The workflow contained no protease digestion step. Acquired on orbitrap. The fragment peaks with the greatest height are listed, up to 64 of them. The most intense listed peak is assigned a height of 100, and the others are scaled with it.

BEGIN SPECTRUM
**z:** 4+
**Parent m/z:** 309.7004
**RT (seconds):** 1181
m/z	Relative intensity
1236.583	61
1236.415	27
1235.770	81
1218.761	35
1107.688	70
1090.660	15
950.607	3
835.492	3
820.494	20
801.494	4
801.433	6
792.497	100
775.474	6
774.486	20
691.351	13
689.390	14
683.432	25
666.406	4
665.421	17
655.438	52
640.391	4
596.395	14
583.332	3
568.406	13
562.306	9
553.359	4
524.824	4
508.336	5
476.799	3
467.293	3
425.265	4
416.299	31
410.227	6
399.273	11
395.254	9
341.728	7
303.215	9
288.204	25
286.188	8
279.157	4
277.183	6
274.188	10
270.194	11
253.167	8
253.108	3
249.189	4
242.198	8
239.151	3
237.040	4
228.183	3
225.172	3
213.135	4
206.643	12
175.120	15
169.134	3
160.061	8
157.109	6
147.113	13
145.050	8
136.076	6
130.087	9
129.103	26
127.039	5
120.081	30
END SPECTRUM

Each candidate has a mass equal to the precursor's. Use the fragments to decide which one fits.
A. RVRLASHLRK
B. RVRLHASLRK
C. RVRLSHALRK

A; RVRLASHLRK.

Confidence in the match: secure, 99%
Fragment matches:
129.103	y1-H2O
130.087	y1-NH3
147.113	y1
206.643	b3^2
228.183	a2
239.151	b2-NH3
277.183	y4^2
286.188	y2-NH3
303.215	y2
395.254	b3-NH3
399.273	y3-NH3
416.299	y3
467.293	b8^2
508.336	b4-NH3
553.359	y4
568.406	a5
596.395	b5
640.391	y5
655.438	a6
665.421	b6-H2O
666.406	b6-NH3
683.432	b6
792.497	a7
820.494	b7